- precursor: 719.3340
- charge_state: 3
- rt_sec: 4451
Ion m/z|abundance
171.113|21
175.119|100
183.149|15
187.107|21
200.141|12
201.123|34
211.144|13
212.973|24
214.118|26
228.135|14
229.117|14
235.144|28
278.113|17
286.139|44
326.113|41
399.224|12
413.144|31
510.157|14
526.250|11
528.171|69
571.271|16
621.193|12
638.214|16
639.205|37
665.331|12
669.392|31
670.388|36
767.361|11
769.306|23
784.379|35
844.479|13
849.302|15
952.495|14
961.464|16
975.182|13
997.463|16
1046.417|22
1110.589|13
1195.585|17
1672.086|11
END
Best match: VADLGDVNVNLYNLQDSC(+47.98)R
Conf.: fairly high
Not ruled out: none
Chemical formula: C88H142N26O35S
Calculated monoisotopic mass: 2154.9852 Da
Precursor mass error: -2.3 ppm
Explained intensity: 65%
Bonds covered: 11 of 18
Species: Bos taurus
Measured neutral mass: 2154.980 Da
Stretches of unproven order: V1-A2, G5-D6, V7-N8, V9-L11, Y12-N13, L14-Q15
Fragment annotation:
b2: 171.113
y1: 175.119
internal-NL-CO: 200.141
internal-DL-CO: 201.123
internal-VN: 214.118
internal-NL: 228.135
internal-DL: 229.117
internal-YN: 278.113
b3: 286.139
y2: 326.113
b4: 399.224
y3: 413.144
y4-H2O: 510.157
y4: 528.171
b6: 571.271
y5-H2O: 638.214
y5-NH3: 639.205
b8-NH3: 767.361
y6: 769.306
b8: 784.379
y8: 1046.417

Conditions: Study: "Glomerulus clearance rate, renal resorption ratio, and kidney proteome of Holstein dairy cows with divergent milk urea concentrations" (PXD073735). Species of origin: Bos taurus. The sample: strain: German Holstein; material: kidney cortex and medulla; medium: total mixed ration, 15% crude protein. The digesting enzyme was trypsin. Acquired on Q Exactive HF.